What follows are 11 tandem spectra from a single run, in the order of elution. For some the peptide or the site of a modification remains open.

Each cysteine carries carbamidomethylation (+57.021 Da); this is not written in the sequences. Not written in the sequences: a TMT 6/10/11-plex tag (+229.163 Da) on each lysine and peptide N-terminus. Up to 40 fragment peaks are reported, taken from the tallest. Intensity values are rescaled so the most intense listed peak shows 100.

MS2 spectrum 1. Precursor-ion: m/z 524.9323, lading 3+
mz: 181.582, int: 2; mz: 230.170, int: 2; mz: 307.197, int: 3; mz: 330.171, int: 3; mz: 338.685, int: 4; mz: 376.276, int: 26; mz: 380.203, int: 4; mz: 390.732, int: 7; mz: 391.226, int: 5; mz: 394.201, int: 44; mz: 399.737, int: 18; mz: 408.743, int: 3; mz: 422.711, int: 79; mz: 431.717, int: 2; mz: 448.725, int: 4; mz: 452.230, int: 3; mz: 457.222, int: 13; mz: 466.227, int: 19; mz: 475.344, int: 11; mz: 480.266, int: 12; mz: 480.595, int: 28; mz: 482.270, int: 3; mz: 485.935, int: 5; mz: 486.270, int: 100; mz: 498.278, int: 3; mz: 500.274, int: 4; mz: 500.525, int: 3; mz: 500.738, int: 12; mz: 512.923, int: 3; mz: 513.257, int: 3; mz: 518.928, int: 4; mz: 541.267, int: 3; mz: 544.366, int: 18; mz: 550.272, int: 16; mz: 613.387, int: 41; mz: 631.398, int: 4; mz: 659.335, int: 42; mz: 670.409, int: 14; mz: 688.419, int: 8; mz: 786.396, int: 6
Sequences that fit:
- YEHQGSS[Phospho]VK, probability 0.90
- YEHQGS[Phospho]SVK, probability 0.10
The site of the modification is ambiguous.
Peak annotations for the first candidate:
376.276: y1
475.344: y2
786.396: y5
659.335: b3
330.171: b3^2
394.201: b4^2
422.711: b5^2
466.227: b6^2
544.366: y3-H3PO4
631.398: y4-H3PO4
688.419: y5-H3PO4
408.743: y6-H3PO4^2
448.725: y6-H2O^2
457.222: b6-H2O^2
500.738: b7-H3PO4^2
550.272: b8-H3PO4^2
518.928: precursor-H2O^3
230.170: cleaved tag

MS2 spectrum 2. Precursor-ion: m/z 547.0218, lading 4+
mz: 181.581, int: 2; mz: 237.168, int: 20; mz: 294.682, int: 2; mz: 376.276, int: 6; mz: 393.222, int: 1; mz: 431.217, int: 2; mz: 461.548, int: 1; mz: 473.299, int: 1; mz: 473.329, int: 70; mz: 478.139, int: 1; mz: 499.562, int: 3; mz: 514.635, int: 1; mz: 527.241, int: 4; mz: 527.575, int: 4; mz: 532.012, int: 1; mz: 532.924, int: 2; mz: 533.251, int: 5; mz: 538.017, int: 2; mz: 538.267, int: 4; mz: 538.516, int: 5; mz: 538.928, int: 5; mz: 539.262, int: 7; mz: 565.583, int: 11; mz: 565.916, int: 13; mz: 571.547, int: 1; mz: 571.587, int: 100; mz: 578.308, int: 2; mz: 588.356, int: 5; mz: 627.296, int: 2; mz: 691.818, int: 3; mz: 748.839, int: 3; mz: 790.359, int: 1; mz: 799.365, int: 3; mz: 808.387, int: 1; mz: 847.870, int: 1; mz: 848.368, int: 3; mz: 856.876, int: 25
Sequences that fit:
- RDRSENS[Phospho]VENTDPK, probability 0.60
- RDRS[Phospho]ENSVENTDPK, probability 0.30
The site of the modification is ambiguous.
Peak annotations for the first candidate:
376.276: y1
473.329: y2
237.168: y2^2
588.356: y3
294.682: y3^2
627.296: b8^2
691.818: b9^2
461.548: b9^3
748.839: b10^2
499.562: b10^3
799.365: b11^2
856.876: b12^2
571.587: b12^3
393.222: y5-H2O^2
578.308: b8-H3PO4^2
790.359: b11-H2O^2
847.870: b12-H2O^2
848.368: b12-NH3^2
473.299: a2

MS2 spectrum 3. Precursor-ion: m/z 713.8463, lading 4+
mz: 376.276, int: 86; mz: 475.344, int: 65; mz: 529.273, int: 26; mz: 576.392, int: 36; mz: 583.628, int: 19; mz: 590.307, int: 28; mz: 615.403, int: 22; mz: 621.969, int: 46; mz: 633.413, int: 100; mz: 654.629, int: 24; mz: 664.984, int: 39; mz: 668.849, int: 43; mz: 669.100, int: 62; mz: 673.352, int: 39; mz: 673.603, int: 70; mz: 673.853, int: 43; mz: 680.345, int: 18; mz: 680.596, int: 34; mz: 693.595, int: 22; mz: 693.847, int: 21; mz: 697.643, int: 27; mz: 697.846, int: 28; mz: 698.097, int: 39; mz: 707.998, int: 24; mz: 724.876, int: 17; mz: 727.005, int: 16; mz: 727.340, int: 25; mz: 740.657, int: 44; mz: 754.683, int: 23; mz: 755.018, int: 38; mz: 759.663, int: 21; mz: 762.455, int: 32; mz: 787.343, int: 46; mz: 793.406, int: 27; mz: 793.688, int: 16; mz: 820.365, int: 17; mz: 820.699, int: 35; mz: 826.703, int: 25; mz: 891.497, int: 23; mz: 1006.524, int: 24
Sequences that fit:
- SM[Oxidation]NEKDSS[Phospho]IHYDEEGTVK, probability 0.50
- SM[Oxidation]NEKDS[Phospho]SIHYDEEGTVK, probability 0.45
The site of the modification is ambiguous.
Peak annotations for the first candidate:
376.276: y1
475.344: y2
576.392: y3
633.413: y4
762.455: y5
891.497: y6
1006.524: y7
590.307: b6^2
654.629: b12^3
697.643: b13^3
740.657: b14^3
759.663: b15^3
615.403: y4-H2O
724.876: b9-H3PO4^2
793.406: b10-H3PO4^2
697.846: precursor-CH4SO^4
698.097: precursor-CH4SO^4 M+1

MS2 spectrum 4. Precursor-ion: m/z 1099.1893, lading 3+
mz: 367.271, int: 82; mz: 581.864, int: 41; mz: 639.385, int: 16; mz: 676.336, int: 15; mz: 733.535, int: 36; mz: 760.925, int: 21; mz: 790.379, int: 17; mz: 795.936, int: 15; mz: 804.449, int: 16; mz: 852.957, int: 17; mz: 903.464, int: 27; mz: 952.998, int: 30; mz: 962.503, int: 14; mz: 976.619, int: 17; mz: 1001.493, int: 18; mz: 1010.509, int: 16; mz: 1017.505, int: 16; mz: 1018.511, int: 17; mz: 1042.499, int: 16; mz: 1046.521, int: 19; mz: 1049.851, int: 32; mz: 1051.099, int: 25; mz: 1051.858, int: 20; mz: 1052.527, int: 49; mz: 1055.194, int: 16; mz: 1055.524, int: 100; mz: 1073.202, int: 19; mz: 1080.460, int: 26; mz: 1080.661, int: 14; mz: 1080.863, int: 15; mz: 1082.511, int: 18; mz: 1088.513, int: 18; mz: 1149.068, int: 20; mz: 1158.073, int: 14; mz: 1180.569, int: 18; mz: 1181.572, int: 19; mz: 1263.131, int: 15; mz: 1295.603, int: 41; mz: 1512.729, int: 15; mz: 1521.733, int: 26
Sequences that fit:
- TSEENINYNSNNSNENS[Phospho]VQDKK, probability 0.35
- TSEENINYNSNNS[Phospho]NENSVQDKK, probability 0.30
- TSEENINYNS[Phospho]NNSNENSVQDKK, probability 0.25
The site of the modification is ambiguous.
Peak annotations for the first candidate:
733.535: y2
367.271: y2^2
976.619: y4
1001.493: y13^2
676.336: b4
790.379: b5
903.464: b6
1017.505: b7
1180.569: b8
1018.511: b7 M+1
1181.572: b8 M+1

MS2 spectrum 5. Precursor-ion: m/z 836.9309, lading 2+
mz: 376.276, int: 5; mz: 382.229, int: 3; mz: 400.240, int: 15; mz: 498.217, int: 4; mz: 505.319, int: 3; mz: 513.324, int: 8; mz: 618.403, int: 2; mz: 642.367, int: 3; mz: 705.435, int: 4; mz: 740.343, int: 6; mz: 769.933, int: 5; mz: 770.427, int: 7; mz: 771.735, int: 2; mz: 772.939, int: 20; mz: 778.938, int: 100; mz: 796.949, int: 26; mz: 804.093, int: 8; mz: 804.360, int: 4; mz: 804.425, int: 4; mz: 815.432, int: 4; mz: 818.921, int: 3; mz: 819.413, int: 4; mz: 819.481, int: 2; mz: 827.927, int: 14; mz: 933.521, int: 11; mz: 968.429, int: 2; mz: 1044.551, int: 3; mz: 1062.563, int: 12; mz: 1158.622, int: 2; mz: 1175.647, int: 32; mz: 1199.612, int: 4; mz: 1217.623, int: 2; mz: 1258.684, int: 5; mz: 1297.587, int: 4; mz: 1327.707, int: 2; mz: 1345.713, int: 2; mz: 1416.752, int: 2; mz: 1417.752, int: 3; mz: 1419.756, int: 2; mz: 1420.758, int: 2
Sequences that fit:
- ST[Phospho]LENNSLEK, probability 0.70
- S[Phospho]TLENNSLEK, probability 0.30
The site of the modification is ambiguous.
Peak annotations for the first candidate:
376.276: y1
505.319: y2
618.403: y3
705.435: y4
819.481: y5
933.521: y6
1062.563: y7
1175.647: y8
498.217: b2
740.343: b4
968.429: b6
1297.587: b9
1044.551: y7-H2O
1158.622: y8-NH3
1258.684: y9-H3PO4
400.240: b2-H3PO4
513.324: b3-H3PO4
642.367: b4-H3PO4
1199.612: b9-H3PO4
827.927: precursor-H2O^2

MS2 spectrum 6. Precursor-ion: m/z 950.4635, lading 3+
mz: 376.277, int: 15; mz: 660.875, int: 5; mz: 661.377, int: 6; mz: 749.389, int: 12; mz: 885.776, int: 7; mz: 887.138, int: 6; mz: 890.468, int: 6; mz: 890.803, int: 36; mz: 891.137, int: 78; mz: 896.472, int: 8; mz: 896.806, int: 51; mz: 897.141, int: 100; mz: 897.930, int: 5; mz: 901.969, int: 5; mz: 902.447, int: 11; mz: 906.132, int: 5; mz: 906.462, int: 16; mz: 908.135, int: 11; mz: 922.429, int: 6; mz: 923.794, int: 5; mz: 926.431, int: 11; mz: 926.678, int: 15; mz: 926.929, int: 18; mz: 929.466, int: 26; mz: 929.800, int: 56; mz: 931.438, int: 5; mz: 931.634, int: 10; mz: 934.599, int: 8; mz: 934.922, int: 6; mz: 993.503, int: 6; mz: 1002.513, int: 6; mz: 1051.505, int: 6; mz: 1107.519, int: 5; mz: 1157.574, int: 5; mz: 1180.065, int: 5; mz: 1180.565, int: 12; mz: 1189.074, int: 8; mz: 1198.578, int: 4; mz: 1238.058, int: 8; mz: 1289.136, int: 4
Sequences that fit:
- EM[Oxidation]EGEGILNGSS[Phospho]KVDEEDK, probability 0.55
- EM[Oxidation]EGEGILNGS[Phospho]SKVDEEDK, probability 0.35
The site of the modification is ambiguous.
Peak annotations for the first candidate:
376.277: y1
749.389: y4
660.875: y7^2
661.377: y7^2 M+1

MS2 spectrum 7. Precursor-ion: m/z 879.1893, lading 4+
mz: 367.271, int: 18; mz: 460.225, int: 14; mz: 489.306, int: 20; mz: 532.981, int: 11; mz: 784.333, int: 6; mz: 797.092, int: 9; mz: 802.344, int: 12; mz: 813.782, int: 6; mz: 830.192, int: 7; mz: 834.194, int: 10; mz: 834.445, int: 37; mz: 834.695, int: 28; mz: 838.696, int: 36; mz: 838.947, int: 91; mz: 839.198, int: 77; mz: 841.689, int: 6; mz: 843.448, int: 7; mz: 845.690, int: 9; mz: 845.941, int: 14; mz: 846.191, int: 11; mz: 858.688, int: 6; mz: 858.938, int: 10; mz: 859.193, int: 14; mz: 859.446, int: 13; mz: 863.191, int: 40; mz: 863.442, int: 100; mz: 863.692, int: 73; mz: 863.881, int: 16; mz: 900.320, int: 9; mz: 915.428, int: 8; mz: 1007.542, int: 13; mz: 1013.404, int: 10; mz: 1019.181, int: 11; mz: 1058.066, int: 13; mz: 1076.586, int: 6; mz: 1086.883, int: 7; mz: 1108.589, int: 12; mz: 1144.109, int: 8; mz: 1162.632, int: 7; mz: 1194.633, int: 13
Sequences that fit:
- DDAS[Phospho]SDILTATTSTNDM[Oxidation]KDEDKK, probability 0.55
- DDASS[Phospho]DILTATTSTNDM[Oxidation]KDEDKK, probability 0.40
The site of the modification is ambiguous.
Peak annotations for the first candidate:
367.271: y2^2
489.306: y4^2
532.981: y7^3
1007.542: y11^2
1058.066: y12^2
1108.589: y13^2
1144.109: y14^2
1194.633: y15^2
834.445: y16^3
460.225: b2
900.320: b6
1013.404: b7
1076.586: y13-CH4SO^2
1162.632: y15-CH4SO^2
802.344: b6-H3PO4
915.428: b7-H3PO4
863.191: precursor-CH4SO^4
863.442: precursor-CH4SO^4 M+1
863.692: precursor-CH4SO^4 M+2

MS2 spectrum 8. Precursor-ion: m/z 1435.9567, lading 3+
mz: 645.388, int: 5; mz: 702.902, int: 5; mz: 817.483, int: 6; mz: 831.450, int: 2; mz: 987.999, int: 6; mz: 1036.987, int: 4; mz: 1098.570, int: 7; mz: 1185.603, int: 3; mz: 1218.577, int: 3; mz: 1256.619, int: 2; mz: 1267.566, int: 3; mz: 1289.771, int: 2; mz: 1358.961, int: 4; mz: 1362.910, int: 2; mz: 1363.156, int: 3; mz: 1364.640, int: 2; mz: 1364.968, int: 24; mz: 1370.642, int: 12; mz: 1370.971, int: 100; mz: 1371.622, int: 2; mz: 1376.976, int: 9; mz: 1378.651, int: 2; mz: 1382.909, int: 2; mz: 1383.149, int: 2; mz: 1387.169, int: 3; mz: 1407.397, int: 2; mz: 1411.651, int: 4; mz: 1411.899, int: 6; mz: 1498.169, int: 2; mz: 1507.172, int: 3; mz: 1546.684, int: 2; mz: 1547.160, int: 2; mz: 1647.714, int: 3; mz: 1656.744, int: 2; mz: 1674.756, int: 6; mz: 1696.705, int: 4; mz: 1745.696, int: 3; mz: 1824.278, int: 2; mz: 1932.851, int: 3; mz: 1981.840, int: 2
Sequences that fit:
- DKDKDDEQS[Phospho]EDS[Phospho]NYDECEASPYFEGEK, probability 0.85
- other, probability 0.15
Peak annotations:
1098.570: y7
1185.603: y8
1674.756: y12
817.483: b3
1289.771: b5
645.388: b5^2
702.902: b6^2
831.450: b8^2
1036.987: b11^2
1656.744: y12-H2O
987.999: b11-H3PO4^2
1267.566: b15-H3PO4^2

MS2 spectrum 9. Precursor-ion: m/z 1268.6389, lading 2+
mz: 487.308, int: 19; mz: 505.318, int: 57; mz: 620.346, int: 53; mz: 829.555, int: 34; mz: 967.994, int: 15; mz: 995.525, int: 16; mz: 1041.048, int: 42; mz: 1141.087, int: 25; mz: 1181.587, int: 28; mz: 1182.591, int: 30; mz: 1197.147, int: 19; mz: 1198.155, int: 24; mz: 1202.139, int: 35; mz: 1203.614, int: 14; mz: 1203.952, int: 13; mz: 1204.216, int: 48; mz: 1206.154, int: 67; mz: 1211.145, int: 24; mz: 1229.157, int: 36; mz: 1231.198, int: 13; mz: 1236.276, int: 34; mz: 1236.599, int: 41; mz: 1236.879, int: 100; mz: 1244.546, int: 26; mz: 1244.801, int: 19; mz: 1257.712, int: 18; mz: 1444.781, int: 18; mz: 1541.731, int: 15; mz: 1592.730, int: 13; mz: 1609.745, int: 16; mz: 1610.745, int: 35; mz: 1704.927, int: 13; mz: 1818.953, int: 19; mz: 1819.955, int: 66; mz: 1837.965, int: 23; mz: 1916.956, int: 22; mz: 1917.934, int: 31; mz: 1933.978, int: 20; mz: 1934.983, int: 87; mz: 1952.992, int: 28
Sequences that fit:
- ELKS[Phospho]TEEGELFDDEK, probability 0.50
- ELKST[Phospho]EEGELFDDEK, probability 0.40
The site of the modification is ambiguous.
Peak annotations for the first candidate:
505.318: y2
620.346: y3
995.525: y6
1181.587: y8
829.555: b3
487.308: y2-H2O
1609.745: y12-H3PO4
1257.712: b7-H3PO4
1818.953: b12-H3PO4
1933.978: b13-H3PO4
1182.591: y8 M+1

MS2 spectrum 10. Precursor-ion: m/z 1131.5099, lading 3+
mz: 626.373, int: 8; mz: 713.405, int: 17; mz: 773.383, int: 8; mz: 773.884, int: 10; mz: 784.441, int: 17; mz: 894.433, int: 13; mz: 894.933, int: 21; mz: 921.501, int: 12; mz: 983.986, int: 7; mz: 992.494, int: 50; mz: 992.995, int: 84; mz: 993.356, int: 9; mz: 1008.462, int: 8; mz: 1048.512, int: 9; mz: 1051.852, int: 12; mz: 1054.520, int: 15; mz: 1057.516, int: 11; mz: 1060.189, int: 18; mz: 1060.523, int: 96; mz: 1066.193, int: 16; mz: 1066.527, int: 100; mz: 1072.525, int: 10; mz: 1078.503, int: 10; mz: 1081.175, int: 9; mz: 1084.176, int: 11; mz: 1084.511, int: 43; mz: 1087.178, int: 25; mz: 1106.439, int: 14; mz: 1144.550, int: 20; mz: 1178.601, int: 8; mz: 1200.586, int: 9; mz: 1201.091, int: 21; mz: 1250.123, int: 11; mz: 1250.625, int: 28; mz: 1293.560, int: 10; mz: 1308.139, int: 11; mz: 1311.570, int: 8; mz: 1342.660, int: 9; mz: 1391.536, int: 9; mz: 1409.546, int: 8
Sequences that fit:
- S[Phospho]NTS[Phospho]DVLSSEPVNQGFYEQHASSYK, probability 0.55
- S[Phospho]NT[Phospho]SDVLSSEPVNQGFYEQHASSYK, probability 0.15
- SNT[Phospho]S[Phospho]DVLSSEPVNQGFYEQHASSYK, probability 0.15
The site of the modification is ambiguous.
Peak annotations for the first candidate:
626.373: y3
713.405: y4
784.441: y5
921.501: y6
1178.601: y8
773.383: y11^2
894.433: y13^2
992.494: y15^2
1200.586: y19^2
1250.123: y20^2
993.356: b6
1106.439: b7
1409.546: b10
983.986: y15-NH3^2
1008.462: b7-H3PO4
1311.570: b10-H3PO4
1391.536: b10-H2O
773.884: y11^2 M+1
894.933: y13^2 M+1
992.995: y15^2 M+1
1201.091: y19^2 M+1
1250.625: y20^2 M+1

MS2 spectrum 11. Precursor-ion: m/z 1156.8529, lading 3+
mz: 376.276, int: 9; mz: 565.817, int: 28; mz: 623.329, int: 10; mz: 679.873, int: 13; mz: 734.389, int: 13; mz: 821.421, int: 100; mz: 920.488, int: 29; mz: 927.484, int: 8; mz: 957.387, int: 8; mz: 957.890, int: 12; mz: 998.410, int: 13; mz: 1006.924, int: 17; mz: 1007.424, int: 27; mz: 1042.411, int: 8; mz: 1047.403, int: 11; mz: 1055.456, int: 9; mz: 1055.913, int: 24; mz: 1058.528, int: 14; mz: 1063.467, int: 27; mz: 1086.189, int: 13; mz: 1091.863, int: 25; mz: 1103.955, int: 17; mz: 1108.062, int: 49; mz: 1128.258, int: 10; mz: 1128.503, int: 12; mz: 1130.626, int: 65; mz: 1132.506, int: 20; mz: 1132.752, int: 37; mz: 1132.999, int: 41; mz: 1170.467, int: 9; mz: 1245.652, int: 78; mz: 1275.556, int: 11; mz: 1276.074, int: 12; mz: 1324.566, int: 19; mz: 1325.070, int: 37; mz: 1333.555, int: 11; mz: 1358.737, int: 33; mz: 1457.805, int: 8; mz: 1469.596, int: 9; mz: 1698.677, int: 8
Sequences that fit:
- IQNNNNMS[Phospho]DENNS[Phospho]FVLDPLVSDENK, probability 0.90
Peak annotations:
376.276: y1
734.389: y4
821.421: y5
920.488: y6
1130.626: y8
565.817: y8^2
1245.652: y9
623.329: y9^2
1358.737: y10
679.873: y10^2
1457.805: y11
927.484: b6
1058.528: b7
1469.596: b10

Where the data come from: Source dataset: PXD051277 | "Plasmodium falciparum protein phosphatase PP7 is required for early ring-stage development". Source organism: Plasmodium falciparum 3D7. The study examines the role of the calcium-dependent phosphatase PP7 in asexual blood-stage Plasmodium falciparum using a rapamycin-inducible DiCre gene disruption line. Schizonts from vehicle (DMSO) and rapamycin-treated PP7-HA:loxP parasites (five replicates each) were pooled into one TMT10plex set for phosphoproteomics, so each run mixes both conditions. Recorded for this sample: strain: 3D7 DiCre PP7-HA:loxP; material: schizonts (saponin-lysed parasite pellet); medium: RPMI 1640 with Albumax II in human erythrocytes; extract: SMOAC phosphopeptide enrichment, basic reversed-phase fractionation; tmt channels: vehicle (DMSO) vs rapamycin-induced PP7 disruption, 5 each; fraction: fraction 4. Protein digestion was performed with trypsin. The peptide ions were fragmented by CID; the mass spectrometer was Orbitrap Eclipse.